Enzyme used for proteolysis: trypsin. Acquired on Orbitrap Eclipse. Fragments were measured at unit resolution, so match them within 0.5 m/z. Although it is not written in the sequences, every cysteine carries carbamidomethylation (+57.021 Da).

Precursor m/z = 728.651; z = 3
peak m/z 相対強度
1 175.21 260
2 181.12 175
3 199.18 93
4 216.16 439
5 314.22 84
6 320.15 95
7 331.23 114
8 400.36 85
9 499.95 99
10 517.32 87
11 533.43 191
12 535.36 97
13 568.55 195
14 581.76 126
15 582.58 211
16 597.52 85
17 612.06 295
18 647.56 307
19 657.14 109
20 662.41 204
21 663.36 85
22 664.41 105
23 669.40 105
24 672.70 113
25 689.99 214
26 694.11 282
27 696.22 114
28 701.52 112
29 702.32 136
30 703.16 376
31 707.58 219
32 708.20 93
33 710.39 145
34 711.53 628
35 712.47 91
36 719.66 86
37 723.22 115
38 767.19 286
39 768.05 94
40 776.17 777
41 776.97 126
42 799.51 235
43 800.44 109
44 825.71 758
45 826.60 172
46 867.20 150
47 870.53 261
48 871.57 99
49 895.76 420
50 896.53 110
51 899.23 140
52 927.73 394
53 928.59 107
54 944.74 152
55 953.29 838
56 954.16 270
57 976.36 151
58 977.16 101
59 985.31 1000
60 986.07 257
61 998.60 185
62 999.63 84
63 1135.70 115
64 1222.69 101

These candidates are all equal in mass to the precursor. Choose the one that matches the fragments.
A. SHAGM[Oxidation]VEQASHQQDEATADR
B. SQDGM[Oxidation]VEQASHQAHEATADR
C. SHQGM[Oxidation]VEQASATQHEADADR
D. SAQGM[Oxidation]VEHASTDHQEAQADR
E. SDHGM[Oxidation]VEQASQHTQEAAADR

The peptide is SQDGM[Oxidation]VEQASHQAHEATADR (B). Compare the matched b and y ions: 12 for A, 24 for B, 2 for C, 7 for D and 9 for E.

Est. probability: 99%
Labelled peaks: y1 at 175.21 | y5 at 533.43 | y6 at 662.41 | y7 at 799.51 | y7++ at 400.36 | y8 at 870.53 | y9 at 998.60 | y9++ at 499.95 | y10 at 1135.70 | y10++ at 568.55 | y11 at 1222.69 | y11++ at 612.06 | y12++ at 647.56 | y13++ at 711.53 | y14++ at 776.17 | y15++ at 825.71 | y16++ at 899.23 | y17++ at 927.73 | y18++ at 985.31 | b2 at 216.16 | b3 at 331.23 | b5 at 535.36 | b2-NH3 at 199.18 | b3-NH3 at 314.22 | b5-H2O at 517.32 | y6 iso1 at 663.36 | y7 iso1 at 800.44 | y8 iso1 at 871.57 | y9 iso1 at 999.63